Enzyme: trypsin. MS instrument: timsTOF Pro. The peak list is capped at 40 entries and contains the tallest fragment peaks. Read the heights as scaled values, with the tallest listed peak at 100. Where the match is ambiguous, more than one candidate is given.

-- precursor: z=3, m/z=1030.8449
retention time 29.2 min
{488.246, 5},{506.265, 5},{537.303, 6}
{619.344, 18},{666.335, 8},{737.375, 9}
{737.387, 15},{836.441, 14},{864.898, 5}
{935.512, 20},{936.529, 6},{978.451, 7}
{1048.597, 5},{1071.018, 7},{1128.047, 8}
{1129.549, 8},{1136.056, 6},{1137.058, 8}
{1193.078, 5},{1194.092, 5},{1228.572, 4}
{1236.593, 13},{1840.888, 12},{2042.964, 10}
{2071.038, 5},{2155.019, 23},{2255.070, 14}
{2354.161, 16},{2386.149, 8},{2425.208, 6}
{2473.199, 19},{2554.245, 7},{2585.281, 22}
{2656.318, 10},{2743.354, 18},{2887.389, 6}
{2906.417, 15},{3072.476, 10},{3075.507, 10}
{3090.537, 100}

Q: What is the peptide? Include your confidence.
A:
* ALYSAISNAENNHNLDIDSLVVAEAYVGK: 99%

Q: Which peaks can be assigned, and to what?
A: 488.246 -> b5-H2O, 506.265 -> b5, 537.303 -> y5, 619.344 -> b6, 666.335 -> y6, 737.387 -> y7, 836.441 -> y8, 935.512 -> y9, 978.451 -> b18²⁺, 1048.597 -> y10, 1128.047 -> b21²⁺, 1136.056 -> y21²⁺, 1193.078 -> y22²⁺, 1236.593 -> y23²⁺, 1840.888 -> b17, 2042.964 -> b19, 2071.038 -> y19, 2255.070 -> b21, 2354.161 -> b22, 2425.208 -> b23, 2554.245 -> b24, 2585.281 -> y24, 2656.318 -> y25, 2743.354 -> y26, 2887.389 -> b27, 2906.417 -> y27, 3090.537 -> precursor

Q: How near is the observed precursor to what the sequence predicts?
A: m/z calculated: 1030.8508. Resulting error: -5.7 ppm.

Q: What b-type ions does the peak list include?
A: b5, b6, b17, b18, b19, b21, b22, b23, b24 and b27.

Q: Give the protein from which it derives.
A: Large ribosomal subunit protein uL22 (rplV, Q9A8U8), residues 62 to 90.

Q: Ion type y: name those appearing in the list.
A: y5, y6, y7, y8, y9, y10, y19, y21, y22, y23, y24, y25, y26 and y27.